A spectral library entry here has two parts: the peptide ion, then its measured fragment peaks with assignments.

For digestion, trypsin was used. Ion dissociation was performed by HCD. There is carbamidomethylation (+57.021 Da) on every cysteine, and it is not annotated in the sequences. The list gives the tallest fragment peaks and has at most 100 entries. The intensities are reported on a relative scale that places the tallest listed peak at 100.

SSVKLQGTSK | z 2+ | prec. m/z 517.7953
157.061 4 b2-H2O
158.163 3
159.113 8
167.055 21
171.077 3
175.071 20 b2
175.119 6
192.954 3
197.165 3
216.135 8 y2-H2O
221.085 8
223.063 4
225.043 8
227.314 4
227.327 8
228.171 8 internal VK
234.144 16 y2
239.095 11
242.150 5 internal LQ
256.129 15 b3-H2O
269.125 5 internal QGT-H2O
281.052 30
284.088 7
287.135 5 internal QGT
291.166 5
299.062 100
308.177 3 y6-H2O 2+
322.283 3
325.115 3
335.192 6 y3
344.976 17
359.029 12
374.167 4 internal QGTS
374.205 6 y4-H2O
381.229 15 y7 2+
385.082 4
392.215 16 y4
403.091 4
415.037 28
419.225 4
430.763 14 y8 2+
474.278 7 y9 2+
487.565 3
491.272 3
497.307 4 b5-H2O
499.784 3
503.108 11
503.246 9 y5-NH3
508.791 23 precursor-H2O 2+
515.318 7 b5
520.272 17 y5
615.346 32 y6-H2O
633.356 45 y6
743.435 4 y7-H2O
761.451 35 y7
860.521 10 y8
1186.474 3
1268.478 3
ID confidence: 0.99

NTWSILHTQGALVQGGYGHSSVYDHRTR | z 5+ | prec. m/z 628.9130
159.077 5
159.091 43 imm. W
167.081 6
170.092 6
171.076 22
173.128 10
175.119 23 y1
185.092 6
188.103 37 a2
201.123 65
216.098 37 b2
226.119 6
227.324 6
228.134 6
229.118 19
230.112 6
260.139 6
285.167 64 y4 2+
347.167 27
357.177 31
402.177 6 b3
446.235 11
450.761 6
489.217 6
490.261 13
517.259 5 y8 2+
531.248 10 y14 3+
533.268 33
538.774 7
539.275 16
552.303 6 y4-NH3
560.777 8 y9 2+
567.932 8
568.262 20
569.326 20 y4
573.935 10 y15 3+
582.291 7
582.792 9
583.291 11
587.277 10
589.328 12
591.266 6
596.791 5 b11-NH3 2+
604.303 27
605.307 30 b11 2+
606.505 8
607.301 13
613.699 6
616.906 6
622.303 25
624.874 11
625.124 10
625.310 34 precursor-H2O 5+
625.511 69 precursor-NH3 5+
625.711 100 precursor-NH3 5+ M+1
625.911 79 precursor-NH3 5+ M+2
626.111 46 precursor-NH3 5+ M+3
630.793 5
631.302 6
635.820 8
636.068 8
657.818 12 y11 2+
666.314 6
685.598 19
685.849 55
686.097 33
691.336 39
692.338 56
697.341 10
719.327 6
732.116 41
732.368 87
732.618 92
759.862 9
760.628 6
763.364 7
763.862 10
767.863 7 y13 2+
787.868 9
788.355 8
796.369 42 y14 2+
805.424 7
806.346 10
807.990 9
808.431 8
827.894 9
843.881 6
851.892 20 y15-NH3 2+
860.399 37 y15 2+
892.463 9
892.915 6
909.935 9 y16 2+
921.513 12
963.583 7
980.489 6
994.505 7
1076.545 10
1077.554 15
1078.536 7
1107.590 6
ID confidence: 0.99

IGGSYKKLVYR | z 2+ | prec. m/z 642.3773
158.092 11 y1-NH3
159.076 11
159.113 16
171.113 17 b2
175.119 54 y1
187.108 8
201.123 26
202.082 7 internal GGS
212.103 9
213.087 7
223.108 7
228.098 9
228.134 8 b3
229.118 7
230.114 17
236.102 7
240.134 5
254.113 6
255.145 6
257.197 5
258.145 5
292.165 10
297.156 8 b4-H2O
299.136 5
312.166 11
315.166 6 b4
319.139 6
321.156 12 y2-NH3
330.141 7
337.148 6
338.182 11 y2
346.173 6
347.167 30
357.176 6
372.061 7
403.766 5 y6 2+
435.201 8
437.251 14 y3
446.236 18
450.233 6
458.224 5
473.753 9
485.297 6 y7 2+
496.226 7
496.727 9
505.232 7
505.734 15
509.777 9
514.237 6
514.738 6
528.813 5 y8 2+
533.267 61
550.334 27 y4
554.766 17
557.323 12 y9 2+
563.774 5
564.272 7
585.835 46 y10 2+
594.619 8
594.953 7
598.279 11
598.786 18
600.625 17
600.957 10
604.304 38
607.791 13
608.809 13
617.261 5
625.297 8
625.363 5
632.790 8
633.255 7
633.367 6 precursor-H2O 2+
633.798 15
633.867 10 precursor-NH3 2+
637.798 9
638.053 11
638.302 14
638.553 16
647.352 6
669.317 8
673.326 7
677.815 9
678.429 55 y5
691.336 100
734.418 5 b7
738.340 8
748.405 7
756.353 16
790.403 7
803.855 7
806.525 36 y6
811.357 8
877.435 9
969.586 17 y7
1009.456 12
1010.468 19
1027.466 7
1028.466 9
1170.664 20 y10
ID confidence: 0.99